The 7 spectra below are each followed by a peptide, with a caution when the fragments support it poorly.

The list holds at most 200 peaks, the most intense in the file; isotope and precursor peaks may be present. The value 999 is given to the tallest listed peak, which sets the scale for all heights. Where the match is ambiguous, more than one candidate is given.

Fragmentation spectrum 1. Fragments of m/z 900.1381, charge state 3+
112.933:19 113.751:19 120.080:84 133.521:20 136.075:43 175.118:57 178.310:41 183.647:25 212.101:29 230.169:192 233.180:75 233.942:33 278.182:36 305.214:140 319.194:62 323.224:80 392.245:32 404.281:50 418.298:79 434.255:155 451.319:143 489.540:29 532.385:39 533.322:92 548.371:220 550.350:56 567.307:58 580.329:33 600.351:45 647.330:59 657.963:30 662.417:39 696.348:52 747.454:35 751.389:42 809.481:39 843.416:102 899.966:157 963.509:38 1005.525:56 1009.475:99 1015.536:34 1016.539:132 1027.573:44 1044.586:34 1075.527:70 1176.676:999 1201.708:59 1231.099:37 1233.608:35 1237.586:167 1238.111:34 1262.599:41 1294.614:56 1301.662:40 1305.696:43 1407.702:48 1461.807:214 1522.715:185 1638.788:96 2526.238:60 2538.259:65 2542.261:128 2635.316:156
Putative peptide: [TMTpro]-EVW[Dioxidation]EELDGLDPNRFNPK[TMTpro] (very likely)
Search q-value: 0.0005 | Organism: Mus musculus
Peak identities: 1176.676 (y7) | 548.371 (y2) | 1461.807 (y10) | 1522.715 (b10) | 1237.586 (b7) | 434.255 (b1) | 451.319 (y1) | 305.214 (whole tag) | 1009.475 (b5) | 533.322 (b2) | 120.080 (immonium F) | 1294.614 (b8) | 1407.702 (b9) | 751.389 (b3) | 662.417 (y3) | 809.481 (y4) | 580.329 (y7-NH3 2+) | 212.101 (internal PN)

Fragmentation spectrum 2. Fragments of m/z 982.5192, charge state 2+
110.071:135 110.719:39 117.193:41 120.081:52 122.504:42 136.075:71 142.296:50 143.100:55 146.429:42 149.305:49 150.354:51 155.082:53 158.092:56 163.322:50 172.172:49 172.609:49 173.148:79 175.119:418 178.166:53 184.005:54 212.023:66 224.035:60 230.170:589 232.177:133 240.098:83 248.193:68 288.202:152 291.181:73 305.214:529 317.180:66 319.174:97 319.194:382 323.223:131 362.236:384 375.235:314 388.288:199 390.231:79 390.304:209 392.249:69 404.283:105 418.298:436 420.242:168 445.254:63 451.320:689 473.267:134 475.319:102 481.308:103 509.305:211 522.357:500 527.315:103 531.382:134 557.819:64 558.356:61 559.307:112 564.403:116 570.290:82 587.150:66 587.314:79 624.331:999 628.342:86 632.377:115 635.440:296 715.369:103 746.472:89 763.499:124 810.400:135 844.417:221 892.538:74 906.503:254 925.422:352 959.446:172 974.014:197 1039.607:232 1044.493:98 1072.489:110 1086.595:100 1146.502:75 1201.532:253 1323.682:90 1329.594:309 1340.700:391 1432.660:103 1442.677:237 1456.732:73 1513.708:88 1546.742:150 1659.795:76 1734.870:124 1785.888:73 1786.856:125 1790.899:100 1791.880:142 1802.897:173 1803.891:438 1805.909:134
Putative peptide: [TMTpro]-GFN[Deamidated]GEDFEQLAK[TMTpro] (near certain)
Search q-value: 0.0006 | Organism: Mus musculus
Peak identities: 624.331 (b3) | 451.320 (y1) | 305.214 (whole tag) | 522.357 (y2) | 1340.700 (y9) | 362.236 (b1) | 925.422 (b6) | 1329.594 (b9) | 635.440 (y3) | 1201.532 (b8) | 1442.677 (b10) | 1039.607 (y6) | 509.305 (b2) | 810.400 (b5) | 763.499 (y4) | 1072.489 (b7) | 481.308 (a2) | 1044.493 (a7) | 1323.682 (y9-NH3) | 746.472 (y4-NH3) | 1513.708 (b11) | 892.538 (y5) | 120.081 (immonium F)

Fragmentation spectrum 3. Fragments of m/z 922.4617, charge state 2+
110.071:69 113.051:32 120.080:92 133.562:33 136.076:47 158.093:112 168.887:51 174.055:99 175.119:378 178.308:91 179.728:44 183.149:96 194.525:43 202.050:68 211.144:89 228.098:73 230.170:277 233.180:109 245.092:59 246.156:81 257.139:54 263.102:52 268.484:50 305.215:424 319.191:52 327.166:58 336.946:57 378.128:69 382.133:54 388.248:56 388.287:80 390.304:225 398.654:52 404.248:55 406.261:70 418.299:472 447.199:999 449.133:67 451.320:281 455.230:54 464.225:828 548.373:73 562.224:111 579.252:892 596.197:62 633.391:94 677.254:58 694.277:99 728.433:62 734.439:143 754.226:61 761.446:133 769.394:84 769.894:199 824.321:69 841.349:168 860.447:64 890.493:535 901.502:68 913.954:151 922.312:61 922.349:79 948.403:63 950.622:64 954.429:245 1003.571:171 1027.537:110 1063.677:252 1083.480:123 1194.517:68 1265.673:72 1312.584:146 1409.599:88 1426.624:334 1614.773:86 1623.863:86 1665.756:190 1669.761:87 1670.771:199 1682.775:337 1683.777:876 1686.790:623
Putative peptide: [TMTpro]-LNTQEIFDDW[Dioxidation]AR (very likely)
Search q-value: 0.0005 | Organism: Mus musculus
Peak identities: 447.199 (y3-NH3) | 579.252 (y4) | 464.225 (y3) | 890.493 (b5) | 418.299 (b1) | 305.215 (whole tag) | 175.119 (y1) | 1426.624 (y11) | 954.429 (y7) | 390.304 (a1) | 1003.571 (b6) | 841.349 (y6) | 913.954 (precursor-NH3 2+) | 1312.584 (y10) | 761.446 (b4) | 1083.480 (y8) | 158.093 (y1-NH3) | 562.224 (y4-NH3) | 694.277 (y5) | 633.391 (b3) | 120.080 (immonium F) | 1409.599 (y11-NH3) | 246.156 (y2) | 1265.673 (b8) | 378.128 (internal FDD) | 824.321 (y6-NH3) | 1194.517 (y9-NH3) | 449.133 (internal DDW[Dioxidation]) | 596.197 (internal FDDW[Dioxidation]) | 677.254 (y5-NH3) | 263.102 (internal FD)

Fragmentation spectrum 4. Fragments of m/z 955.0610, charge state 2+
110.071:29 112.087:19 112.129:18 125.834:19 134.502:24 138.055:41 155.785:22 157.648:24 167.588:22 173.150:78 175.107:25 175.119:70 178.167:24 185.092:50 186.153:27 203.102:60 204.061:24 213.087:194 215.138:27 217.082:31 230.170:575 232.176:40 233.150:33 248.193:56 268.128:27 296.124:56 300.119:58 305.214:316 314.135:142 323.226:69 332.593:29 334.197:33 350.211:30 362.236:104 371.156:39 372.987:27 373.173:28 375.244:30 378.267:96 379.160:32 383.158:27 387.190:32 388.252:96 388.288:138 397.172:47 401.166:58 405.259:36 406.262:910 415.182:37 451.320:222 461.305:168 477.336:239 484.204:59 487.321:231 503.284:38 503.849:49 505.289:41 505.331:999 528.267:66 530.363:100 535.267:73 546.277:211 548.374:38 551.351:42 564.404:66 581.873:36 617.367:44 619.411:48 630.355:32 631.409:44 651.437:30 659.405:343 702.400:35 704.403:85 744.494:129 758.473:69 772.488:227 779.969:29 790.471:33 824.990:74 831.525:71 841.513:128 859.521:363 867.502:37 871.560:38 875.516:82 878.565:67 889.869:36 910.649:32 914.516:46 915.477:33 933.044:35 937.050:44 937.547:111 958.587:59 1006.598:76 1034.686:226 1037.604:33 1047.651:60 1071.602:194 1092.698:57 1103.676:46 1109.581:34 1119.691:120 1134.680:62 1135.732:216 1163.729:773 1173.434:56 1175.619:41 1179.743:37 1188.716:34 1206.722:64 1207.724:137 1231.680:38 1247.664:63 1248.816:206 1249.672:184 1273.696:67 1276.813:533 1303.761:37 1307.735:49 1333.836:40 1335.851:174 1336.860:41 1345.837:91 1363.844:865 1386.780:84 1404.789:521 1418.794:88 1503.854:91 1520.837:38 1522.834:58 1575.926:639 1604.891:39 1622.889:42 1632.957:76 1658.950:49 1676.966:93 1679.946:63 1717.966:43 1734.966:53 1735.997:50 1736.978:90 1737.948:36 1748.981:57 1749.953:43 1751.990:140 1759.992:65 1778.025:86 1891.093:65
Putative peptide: [TMTpro]-TVPK[TMTpro]EISPDTTL (near certain)
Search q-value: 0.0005 | Organism: Mus musculus
Peak identities: 505.331 (b2) | 406.262 (b1) | 1363.844 (b7) | 1163.729 (b5) | 1575.926 (b9) | 1276.813 (b6) | 1404.789 (y10) | 859.521 (internal PK[TMTpro]EIS) | 659.405 (internal PK[TMTpro]E) | 305.214 (whole tag) | 477.336 (a2) | 487.321 (b2-H2O) | 772.488 (internal PK[TMTpro]EI) | 1034.686 (b4) | 1135.732 (a5) | 546.277 (y5) | 1248.816 (a6) | 213.087 (internal PD) | 1335.851 (a7) | 314.135 (internal PDT) | 530.363 (internal PK[TMTpro]) | 378.267 (a1) | 1676.966 (b10) | 1345.837 (b7-H2O) | 1503.854 (y11) | 1778.025 (b11) | 1386.780 (y10-H2O) | 758.473 (internal VPK[TMTpro]E) | 528.267 (y5-H2O) | 203.102 (internal TT) | 300.119 (internal SPD) | 401.166 (internal SPDT) | 296.124 (internal PDT-H2O) | 185.092 (internal SP) | 1307.735 (y9) | 1658.950 (b10-H2O) | 1336.860 (a7 iso1) | 415.182 (internal PDTT) | 334.197 (y3) | 233.150 (y2) | 217.082 (internal DT) | 215.138 (y2-H2O) | 175.107 (internal TT-CO)

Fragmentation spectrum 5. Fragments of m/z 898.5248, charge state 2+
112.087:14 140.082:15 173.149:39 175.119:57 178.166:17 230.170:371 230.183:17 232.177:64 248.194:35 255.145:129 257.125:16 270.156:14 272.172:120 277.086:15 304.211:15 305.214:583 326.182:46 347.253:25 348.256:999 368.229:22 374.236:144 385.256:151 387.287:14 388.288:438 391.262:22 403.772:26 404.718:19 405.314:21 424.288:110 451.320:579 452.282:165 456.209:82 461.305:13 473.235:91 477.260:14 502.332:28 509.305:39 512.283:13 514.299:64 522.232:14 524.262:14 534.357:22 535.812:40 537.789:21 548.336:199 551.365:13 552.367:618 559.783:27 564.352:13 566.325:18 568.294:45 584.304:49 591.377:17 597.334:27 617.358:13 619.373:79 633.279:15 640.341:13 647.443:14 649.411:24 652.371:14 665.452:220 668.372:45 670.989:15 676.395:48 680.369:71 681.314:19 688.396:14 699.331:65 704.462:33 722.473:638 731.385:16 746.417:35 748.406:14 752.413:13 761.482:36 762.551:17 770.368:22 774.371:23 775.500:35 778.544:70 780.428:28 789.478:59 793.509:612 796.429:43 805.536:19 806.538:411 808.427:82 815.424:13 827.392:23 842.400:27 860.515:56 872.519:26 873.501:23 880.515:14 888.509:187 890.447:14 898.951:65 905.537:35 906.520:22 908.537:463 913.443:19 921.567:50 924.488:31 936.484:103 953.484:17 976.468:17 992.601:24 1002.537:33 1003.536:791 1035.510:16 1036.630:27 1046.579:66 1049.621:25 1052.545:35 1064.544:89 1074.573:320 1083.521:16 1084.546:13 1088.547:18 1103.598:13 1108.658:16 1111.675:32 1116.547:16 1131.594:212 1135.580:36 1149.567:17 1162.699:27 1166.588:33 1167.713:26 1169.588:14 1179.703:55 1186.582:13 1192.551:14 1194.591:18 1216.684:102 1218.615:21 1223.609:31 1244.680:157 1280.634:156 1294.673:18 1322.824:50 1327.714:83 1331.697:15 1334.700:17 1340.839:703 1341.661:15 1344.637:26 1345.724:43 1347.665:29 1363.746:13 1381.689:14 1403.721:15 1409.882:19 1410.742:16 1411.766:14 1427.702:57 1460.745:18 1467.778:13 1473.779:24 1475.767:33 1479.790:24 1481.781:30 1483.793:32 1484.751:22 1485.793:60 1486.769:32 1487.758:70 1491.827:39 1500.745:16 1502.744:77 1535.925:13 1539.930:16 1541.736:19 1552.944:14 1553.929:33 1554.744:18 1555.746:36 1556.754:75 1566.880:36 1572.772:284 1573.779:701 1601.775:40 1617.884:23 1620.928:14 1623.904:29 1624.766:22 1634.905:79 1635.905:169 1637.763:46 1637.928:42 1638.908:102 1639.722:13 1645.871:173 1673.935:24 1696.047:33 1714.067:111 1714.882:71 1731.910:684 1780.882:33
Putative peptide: [+304.2071]-C[+47.9847]K[+304.2071]DAGLTK[+304.2071] (toss-up)
Peak identities: 1003.536 (b3) | 1340.839 (y7) | 722.473 (y4) | 552.367 (y2) | 793.509 (y5) | 305.214 (whole tag) | 451.320 (y1) | 908.537 (y6) | 1074.573 (b4) | 665.452 (y3) | 1131.594 (b5) | 888.509 (b2) | 1244.680 (b6) | 1216.684 (a6) | 1327.714 (b7-H2O) | 456.209 (b1) | 619.373 (internal K[+304.2071]DA) | 1046.579 (a4) | 860.515 (a2) | 1322.824 (y7-H2O) | 676.395 (internal K[+304.2071]DAG) | 1345.724 (b7) | 775.500 (y5-H2O) | 704.462 (y4-H2O) | 534.357 (y2-H2O) | 537.789 (b4 2+) | 647.443 (y3-H2O) | 1103.598 (a5)

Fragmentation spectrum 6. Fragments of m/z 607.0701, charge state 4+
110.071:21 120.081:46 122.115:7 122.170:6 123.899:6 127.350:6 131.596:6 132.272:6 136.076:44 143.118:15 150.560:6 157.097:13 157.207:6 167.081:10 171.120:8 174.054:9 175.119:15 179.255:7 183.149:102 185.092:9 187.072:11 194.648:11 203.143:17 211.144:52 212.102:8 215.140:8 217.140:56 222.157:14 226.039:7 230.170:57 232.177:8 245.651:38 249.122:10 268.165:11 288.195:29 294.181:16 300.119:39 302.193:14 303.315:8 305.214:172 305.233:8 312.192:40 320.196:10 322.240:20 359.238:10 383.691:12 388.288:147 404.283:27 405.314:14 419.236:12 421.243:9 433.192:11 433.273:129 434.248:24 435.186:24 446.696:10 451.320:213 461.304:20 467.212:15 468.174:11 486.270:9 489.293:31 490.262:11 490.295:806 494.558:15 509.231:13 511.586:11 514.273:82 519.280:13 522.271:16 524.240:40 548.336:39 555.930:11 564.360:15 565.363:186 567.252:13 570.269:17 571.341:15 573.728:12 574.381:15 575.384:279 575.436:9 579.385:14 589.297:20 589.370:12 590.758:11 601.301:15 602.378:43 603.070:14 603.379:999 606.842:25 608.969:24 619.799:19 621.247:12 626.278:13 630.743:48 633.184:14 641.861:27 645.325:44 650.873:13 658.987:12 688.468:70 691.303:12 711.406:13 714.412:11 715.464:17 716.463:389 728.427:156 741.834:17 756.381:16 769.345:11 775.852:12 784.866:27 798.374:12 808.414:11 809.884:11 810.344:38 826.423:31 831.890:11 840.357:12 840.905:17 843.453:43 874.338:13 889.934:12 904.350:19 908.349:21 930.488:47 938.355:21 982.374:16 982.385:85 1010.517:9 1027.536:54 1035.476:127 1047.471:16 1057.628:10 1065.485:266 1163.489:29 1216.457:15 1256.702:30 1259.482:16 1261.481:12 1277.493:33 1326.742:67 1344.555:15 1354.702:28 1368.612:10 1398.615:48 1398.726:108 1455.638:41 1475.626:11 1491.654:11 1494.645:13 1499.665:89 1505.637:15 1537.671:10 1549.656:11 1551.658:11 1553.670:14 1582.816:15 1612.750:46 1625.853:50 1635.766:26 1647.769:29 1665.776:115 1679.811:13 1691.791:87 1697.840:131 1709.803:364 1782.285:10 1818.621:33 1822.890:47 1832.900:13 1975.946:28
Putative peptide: [TMTpro]-QGLLPLTFADPSDYNK[TMTpro] plus a calcium ion in place of two protons (+37.947 Da), site not determined (very likely)
Organism: Mus musculus
Peak identities: 603.379 (b3) | 490.295 (b2) | 716.463 (b4) | 1709.803 (y12) | 575.384 (a3) | 451.320 (y1) | 565.363 (y2) | 305.214 (whole tag) | 728.427 (y3) | 1697.840 (b13) | 433.273 (b1) | 1398.726 (b10) | 183.149 (internal LP-CO) | 1499.665 (y10) | 1691.791 (y12-H2O) | 514.273 (y6 2+) | 688.468 (a4) | 1027.536 (y6) | 211.144 (internal LP) | 1398.615 (y9) | 1822.890 (y13) | 930.488 (y5) | 120.081 (immonium F) | 1612.750 (y11) | 136.076 (immonium Y) | 843.453 (y4) | 312.192 (internal PLT) | 548.336 (y2-NH3) | 300.119 (internal PSD) | 826.423 (y4-NH3) | 1163.489 (y7-NH3) | 294.181 (internal PLT-H2O) | 1582.816 (b12) | 626.278 (y8 2+) | 157.097 (internal PS-CO) | 711.406 (y3-NH3) | 691.303 (y9-NH3 2+) | 590.758 (y7 2+) | 167.081 (internal PS-H2O) | 249.122 (internal TF) | 1010.517 (y6-NH3) | 185.092 (internal PS) | 215.140 (internal LT)

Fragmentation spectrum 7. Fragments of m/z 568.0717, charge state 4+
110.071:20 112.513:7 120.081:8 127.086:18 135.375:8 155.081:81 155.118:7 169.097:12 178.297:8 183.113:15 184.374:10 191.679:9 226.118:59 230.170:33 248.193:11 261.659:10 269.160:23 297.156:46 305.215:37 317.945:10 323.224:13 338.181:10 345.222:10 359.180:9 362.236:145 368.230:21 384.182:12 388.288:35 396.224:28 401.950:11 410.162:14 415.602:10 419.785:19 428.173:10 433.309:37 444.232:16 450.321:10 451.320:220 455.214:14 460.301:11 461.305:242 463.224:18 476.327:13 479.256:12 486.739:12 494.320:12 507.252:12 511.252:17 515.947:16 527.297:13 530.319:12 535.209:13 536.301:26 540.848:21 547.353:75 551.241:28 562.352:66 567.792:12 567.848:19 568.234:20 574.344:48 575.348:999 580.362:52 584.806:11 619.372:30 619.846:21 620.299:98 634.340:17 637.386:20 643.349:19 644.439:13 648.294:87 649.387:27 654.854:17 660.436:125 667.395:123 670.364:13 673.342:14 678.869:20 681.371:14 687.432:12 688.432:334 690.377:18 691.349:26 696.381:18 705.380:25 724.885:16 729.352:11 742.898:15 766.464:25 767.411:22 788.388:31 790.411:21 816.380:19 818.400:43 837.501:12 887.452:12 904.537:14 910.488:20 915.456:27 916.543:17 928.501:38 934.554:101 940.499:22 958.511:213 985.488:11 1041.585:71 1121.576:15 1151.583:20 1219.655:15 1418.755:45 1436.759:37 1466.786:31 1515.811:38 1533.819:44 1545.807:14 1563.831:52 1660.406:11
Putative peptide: [TMTpro]-GVNLPGAAVDLPAVSEK[TMTpro] with an aluminium ion in place of three protons (+23.958 Da); the site is not settled (very likely)
Organism: Mus musculus
Peak identities: 575.348 (b3) | 688.432 (b4) | 461.305 (b2) | 451.320 (y1) | 362.236 (b1) | 660.436 (a4) | 667.395 (y3) | 934.554 (y6) | 155.081 (internal PG) | 547.353 (a3) | 562.352 (y2-H2O) | 226.118 (internal PGA) | 1563.831 (y13-H2O) | 580.362 (y2) | 297.156 (internal PGAA) | 433.309 (a2) | 305.215 (whole tag) | 1466.786 (y12-H2O) | 396.224 (internal PGAAV) | 649.387 (y3-H2O) | 705.380 (y11-H2O 2+) | 766.464 (y4) | 678.869 (y10 2+) | 643.349 (y9 2+) | 127.086 (internal PG-CO) | 634.340 (y9-H2O 2+) | 916.543 (y6-H2O) | 742.898 (y12 2+) | 535.209 (internal PGAAVD[Cation:Al]) | 169.097 (internal PA) | 837.501 (y5) | 584.806 (y8-H2O 2+)

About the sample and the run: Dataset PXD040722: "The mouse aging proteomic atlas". The sample comes from Mus musculus. The peptides come from proteins digested with trypsin. The instrument in this experiment was Orbitrap Fusion Lumos.